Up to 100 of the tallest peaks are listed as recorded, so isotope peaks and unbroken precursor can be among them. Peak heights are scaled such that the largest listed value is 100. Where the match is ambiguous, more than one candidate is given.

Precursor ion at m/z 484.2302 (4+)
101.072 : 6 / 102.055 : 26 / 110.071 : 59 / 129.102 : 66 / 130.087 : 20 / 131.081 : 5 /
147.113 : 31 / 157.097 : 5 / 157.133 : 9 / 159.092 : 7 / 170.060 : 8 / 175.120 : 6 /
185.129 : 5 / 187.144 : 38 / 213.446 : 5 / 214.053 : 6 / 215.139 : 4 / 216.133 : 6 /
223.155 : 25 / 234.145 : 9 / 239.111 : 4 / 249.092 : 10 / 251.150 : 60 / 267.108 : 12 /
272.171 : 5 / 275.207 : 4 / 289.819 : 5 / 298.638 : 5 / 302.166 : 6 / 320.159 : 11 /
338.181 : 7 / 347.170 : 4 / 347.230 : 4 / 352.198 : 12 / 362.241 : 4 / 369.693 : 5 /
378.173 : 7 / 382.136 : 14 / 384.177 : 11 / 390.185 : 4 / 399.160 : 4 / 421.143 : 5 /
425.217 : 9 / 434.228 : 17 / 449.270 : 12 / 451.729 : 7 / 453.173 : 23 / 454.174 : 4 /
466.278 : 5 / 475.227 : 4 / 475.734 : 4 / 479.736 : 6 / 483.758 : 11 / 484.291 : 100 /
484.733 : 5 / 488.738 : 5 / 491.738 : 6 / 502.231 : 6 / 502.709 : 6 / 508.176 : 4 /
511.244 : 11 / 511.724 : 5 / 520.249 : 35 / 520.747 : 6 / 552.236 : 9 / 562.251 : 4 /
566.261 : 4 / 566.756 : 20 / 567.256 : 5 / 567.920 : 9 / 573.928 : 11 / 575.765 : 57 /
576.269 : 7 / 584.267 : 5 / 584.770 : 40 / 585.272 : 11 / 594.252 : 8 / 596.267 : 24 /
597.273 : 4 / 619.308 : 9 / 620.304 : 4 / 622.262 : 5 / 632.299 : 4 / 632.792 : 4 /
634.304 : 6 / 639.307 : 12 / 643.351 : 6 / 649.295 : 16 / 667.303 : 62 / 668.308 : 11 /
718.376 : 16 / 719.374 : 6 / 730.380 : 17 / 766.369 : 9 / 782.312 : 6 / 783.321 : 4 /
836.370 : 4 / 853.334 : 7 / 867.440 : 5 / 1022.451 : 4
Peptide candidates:
1. TIHEDAVEGDHSGHSSKK, secure
PTMs: none; Calculated mass: 1932.8926 Da; Precursor mass error: -0.5 ppm; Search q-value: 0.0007; From protein: V-type proton ATPase 116 kDa subunit a 4 (Atp6v0a4, Q920R6); Position in protein: 675-692; Organism: Mus musculus; Measured neutral mass: 1932.892 Da; Order not shown by the fragments: T1-I2, E4-D5, G13-H14
Interpreted peaks: imm E (102.055) | imm H (110.071) | y1-H2O (129.102) | y1-NH3 (130.087) | y1 (147.113) | a2 (187.144) | b2 (215.139) | y4-H2O^2 (216.133) | IH-CO internal (223.155) | IH internal (251.150) | HE internal (267.108) | y2 (275.207) | y8^3 (289.819) | b5^2 (298.638) | y10^3 (347.170) | b3 (352.198) | y3 (362.241) | HED internal (382.136) | y11^3 (390.185) | y8-H2O^2 (425.217) | y8^2 (434.228) | y4 (449.270) | HEDA internal (453.173) | HEDA internal iso1 (454.174) | y9^2 (491.738) | y10-H2O^2 (511.244) | y10^2 (520.249) | y10^2 iso1 (520.747) | y16^3 (573.928) | y11-H2O^2 (575.765) | y11-H2O^2 iso1 (576.269) | y11^2 (584.770) | y11^2 iso1 (585.272) | b5 (596.267) | b5 iso1 (597.273) | y12^2 (634.304) | a6 (639.307) | y6 (643.351) | b6-H2O (649.295) | b6 (667.303) | b6 iso1 (668.308) | y7 (730.380) | b7 (766.369) | y8 (867.440)

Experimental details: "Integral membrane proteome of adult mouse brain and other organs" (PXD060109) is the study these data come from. Species of origin: Mus musculus. Proteins were cut into peptides with trypsin.